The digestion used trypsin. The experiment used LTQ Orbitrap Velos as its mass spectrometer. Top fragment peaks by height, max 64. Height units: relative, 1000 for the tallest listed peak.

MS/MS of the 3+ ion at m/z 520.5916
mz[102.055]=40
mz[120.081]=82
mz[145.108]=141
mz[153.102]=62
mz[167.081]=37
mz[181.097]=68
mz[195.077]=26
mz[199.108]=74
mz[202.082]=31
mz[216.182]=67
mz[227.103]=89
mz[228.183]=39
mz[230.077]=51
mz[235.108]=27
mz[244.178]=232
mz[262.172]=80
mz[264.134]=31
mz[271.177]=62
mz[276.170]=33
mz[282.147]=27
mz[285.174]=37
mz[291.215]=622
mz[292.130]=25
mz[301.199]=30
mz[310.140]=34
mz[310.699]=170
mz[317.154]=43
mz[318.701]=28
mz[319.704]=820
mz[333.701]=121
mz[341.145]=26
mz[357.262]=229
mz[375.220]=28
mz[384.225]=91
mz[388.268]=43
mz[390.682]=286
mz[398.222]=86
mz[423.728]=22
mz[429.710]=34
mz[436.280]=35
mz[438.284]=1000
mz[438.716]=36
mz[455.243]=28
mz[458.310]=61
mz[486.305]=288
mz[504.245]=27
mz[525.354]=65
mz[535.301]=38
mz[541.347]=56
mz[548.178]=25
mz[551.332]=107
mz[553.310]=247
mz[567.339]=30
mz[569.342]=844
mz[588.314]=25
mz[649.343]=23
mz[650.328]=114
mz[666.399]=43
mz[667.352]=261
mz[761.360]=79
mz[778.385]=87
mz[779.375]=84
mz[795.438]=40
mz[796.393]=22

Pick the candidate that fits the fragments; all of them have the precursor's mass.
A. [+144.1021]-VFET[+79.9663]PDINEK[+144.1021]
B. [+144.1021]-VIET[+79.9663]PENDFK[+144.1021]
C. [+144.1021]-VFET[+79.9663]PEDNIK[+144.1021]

Answer B: [+144.1021]-VIET[+79.9663]PENDFK[+144.1021]. Number of matched b and y ions: 2 for A, 8 for B and 2 for C.

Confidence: 0.99
Peak labels: imm(E) (102.055), imm(F) (120.081), intact tag (145.108), internal PE-CO (199.108), internal ND-CO (202.082), a1 (216.182), internal PE (227.103), internal ND (230.077), b1 (244.178), y1 (291.215), internal PEN (341.145), b2 (357.262), y2 (438.284), y6-NH3++ (438.716), a3 (458.310), b3 (486.305), y3-H2O (535.301), y3 (553.310), b4-H3PO4 (569.342), y4-H2O (649.343), y4-NH3 (650.328), b5-H3PO4 (666.399), y4 (667.352), y5-H2O (778.385), y5-NH3 (779.375), b6-H3PO4 (795.438), y5 (796.393)